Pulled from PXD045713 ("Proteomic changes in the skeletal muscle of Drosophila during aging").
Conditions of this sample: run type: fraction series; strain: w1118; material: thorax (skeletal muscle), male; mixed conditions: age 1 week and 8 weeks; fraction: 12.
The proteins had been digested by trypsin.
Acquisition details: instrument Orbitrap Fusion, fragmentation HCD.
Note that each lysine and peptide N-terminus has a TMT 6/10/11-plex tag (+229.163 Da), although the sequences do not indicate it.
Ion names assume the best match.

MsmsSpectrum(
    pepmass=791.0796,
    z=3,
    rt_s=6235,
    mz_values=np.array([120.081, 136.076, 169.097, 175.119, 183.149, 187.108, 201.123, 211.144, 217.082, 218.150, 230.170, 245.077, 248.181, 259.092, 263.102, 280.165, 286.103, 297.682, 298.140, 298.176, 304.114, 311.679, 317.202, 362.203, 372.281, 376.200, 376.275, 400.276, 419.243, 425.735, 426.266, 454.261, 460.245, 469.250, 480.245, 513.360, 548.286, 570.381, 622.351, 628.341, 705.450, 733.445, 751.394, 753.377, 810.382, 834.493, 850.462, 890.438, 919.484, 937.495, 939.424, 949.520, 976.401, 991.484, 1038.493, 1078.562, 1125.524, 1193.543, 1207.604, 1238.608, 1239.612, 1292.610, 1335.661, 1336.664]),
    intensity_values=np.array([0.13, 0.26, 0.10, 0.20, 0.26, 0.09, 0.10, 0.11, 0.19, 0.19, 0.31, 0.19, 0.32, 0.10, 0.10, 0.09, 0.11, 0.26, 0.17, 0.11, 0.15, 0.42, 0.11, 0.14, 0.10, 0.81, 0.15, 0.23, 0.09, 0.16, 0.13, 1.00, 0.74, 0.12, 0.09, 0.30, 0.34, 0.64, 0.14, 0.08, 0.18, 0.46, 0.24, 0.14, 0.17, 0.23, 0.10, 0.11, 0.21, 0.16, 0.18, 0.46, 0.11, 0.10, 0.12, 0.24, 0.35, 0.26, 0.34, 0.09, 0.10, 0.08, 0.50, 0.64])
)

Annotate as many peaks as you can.
175.119 y1 +R; 419.243 y3 +MI; 548.286 y4 +E; 810.382 y6 +FD; 939.424 y7 +E; 1038.493 y8 +V; 1125.524 y9 +S; 1238.608 y10 +L; 1335.661 y11 +P; 317.202 b1 +S; 454.261 b2 +H; 622.351 b4 +PA; 311.679 b4++; 751.394 b5 +E; 376.200 b5++; 850.462 b6 +V; 425.735 b6++; 937.495 b7 +S; 469.250 b7++; 919.484 b7-H2O; 460.245 b7-H2O++; 426.266 a2; 169.097 int. PA; 183.149 int. PL-CO; 187.108 int. VS; 201.123 int. LS; 211.144 int. PL; 217.082 int. DE-CO; 245.077 int. DE; 263.102 int. FD; 280.165 int. PLS-H2O; 298.140 int. PAE; 298.176 int. PLS; 120.081 imm. F; 230.170 tag ion; 1239.612 y10 isotope; 1336.664 y11 isotope

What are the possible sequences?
{"SHPAEVSVPLSVEFDEMIR": "very high"}